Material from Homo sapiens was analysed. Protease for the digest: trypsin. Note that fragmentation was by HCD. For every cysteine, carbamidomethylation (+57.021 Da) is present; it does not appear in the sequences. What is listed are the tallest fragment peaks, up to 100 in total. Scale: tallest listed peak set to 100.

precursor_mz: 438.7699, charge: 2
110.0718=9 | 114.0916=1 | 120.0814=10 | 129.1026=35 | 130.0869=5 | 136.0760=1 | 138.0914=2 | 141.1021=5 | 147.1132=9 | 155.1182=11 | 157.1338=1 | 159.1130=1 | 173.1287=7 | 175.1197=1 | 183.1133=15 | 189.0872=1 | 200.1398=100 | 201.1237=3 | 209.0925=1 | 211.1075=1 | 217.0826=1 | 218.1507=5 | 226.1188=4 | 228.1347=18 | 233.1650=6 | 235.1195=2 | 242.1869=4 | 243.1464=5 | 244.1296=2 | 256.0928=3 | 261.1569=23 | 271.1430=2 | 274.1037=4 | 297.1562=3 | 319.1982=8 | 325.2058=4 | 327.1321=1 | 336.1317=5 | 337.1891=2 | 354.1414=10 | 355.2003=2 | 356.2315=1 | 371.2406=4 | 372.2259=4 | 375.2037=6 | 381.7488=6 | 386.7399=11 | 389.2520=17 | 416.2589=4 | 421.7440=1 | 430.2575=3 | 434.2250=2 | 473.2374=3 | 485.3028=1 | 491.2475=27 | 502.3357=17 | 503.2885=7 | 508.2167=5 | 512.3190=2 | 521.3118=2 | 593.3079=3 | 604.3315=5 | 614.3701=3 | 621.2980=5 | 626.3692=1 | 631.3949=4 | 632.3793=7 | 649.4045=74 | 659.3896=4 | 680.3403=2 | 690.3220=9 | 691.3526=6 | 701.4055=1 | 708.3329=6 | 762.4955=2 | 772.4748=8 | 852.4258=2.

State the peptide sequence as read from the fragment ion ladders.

For precursor m/z 438.7699 and charge 2+: neutral mass 875.525 Da.

Reading from the C-terminal end, the y series starts at water plus a proton (19.018):
y1 147.1132: +128.0954 = K
y2 261.1569: +114.0437 = N
y3 389.2520: +128.0951 = K
y4 502.3357: +113.0837 = L/I
y5 649.4045: +147.0688 = F
y6 762.4955: +113.0910 = L/I
Going from the last y ion to the whole peptide (MH+): 114.04 = N

b-ion series, N-terminus onward, starting at 1.007 (a proton):
b2 228.1347: +227.1274 = tentatively A + R, or L/I + N, or Q + V, order unknown
b3 375.2037: +147.0690 = F

Answer: the peptide is NIFLKNK, with calculated mass 875.523 Da. The mass differences alone cannot distinguish L from I.

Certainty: almost certain
Assigned peaks: a2 (200.1398), y5 (649.4045), y1-H2O (129.1026), y2 (261.1569), b2 (228.1347), y3 (389.2520), y4 (502.3357), Imm-F (120.0814), y1 (147.1132), y5-NH3 (632.3793), b3 (375.2037), y6++ (381.7488), y1-NH3 (130.0869), y2-H2O (243.1464), y3-NH3 (372.2259), y3-H2O (371.2406), int LK (242.1869), y5++ (325.2058), parent-NH3++ (430.2575), y2-NH3 (244.1296), y6 (762.4955), b2-NH3 (211.1075), int LKN (356.2315)